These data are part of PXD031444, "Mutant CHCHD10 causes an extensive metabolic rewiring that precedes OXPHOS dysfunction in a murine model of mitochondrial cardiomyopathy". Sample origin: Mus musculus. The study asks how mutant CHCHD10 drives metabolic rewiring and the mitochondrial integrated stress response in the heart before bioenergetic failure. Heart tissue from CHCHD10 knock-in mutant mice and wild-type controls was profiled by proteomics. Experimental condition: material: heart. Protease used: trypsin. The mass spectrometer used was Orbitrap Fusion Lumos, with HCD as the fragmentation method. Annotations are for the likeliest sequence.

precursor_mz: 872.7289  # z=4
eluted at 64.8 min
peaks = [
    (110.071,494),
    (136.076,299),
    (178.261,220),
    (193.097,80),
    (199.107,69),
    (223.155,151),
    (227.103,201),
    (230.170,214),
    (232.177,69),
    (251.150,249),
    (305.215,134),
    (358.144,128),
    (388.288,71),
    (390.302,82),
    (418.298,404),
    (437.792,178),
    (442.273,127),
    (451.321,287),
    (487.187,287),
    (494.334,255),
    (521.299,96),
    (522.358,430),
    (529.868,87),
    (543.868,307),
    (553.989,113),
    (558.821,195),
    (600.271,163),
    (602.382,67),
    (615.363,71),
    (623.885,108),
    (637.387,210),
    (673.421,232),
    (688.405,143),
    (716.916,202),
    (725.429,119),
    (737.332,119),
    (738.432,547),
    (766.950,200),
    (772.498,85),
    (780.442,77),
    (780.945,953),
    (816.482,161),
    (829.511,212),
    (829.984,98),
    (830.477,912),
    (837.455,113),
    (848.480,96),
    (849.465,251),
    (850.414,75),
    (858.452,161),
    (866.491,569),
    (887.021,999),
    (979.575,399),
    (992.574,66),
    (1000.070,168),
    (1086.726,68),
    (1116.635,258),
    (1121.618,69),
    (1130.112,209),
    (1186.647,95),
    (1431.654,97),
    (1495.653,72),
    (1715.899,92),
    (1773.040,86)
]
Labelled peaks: 887.021: b10++; 780.945: b8++; 830.477: b9++; 866.491: y5+; 738.432: y4+; 110.071: Imm-H; 522.358: y2+; 979.575: y6+; 543.868: b4++; 487.187: internal PEME; 451.321: y1+; 1116.635: y7+; 494.334: b3++; 849.465: y5-NH3+; 251.150: internal IH; 637.387: y3+; 1130.112: b14++; 716.916: b7++; 227.103: internal PE; 558.821: y7++; 437.792: b2++; 1000.070: b12++; 600.271: internal PEMEI; 858.452: y12++; 223.155: internal IH-CO; 688.405: b6++; 305.215: tag ion; 358.144: internal PEM; 442.273: b1+; 737.332: internal PEMEIH; 553.989: b9+++; 623.885: b5++; 848.480: y5-H2O+; 1186.647: b15++; 1715.899: y12+; 1773.040: b10+; 615.363: y8++; 199.107: internal PE-CO; 1086.726: b4+
Top candidate: [TMTpro]-HK[TMTpro]LVC[Carbamidomethyl]EGQVLPEMEIHLQTDAK[TMTpro] 0.90
Mods: a TMTpro tag on the N-terminus, a TMTpro tag on K2, carbamidomethylation on C5 and a TMTpro tag on K22
Molecular formula: C135[13C]21H258N34[15N]6O44S2
Monoisotopic mass: 3486.9149 Da
Mass error: -8.1 ppm
Matched intensity: 76%
Bond coverage: 19 of 21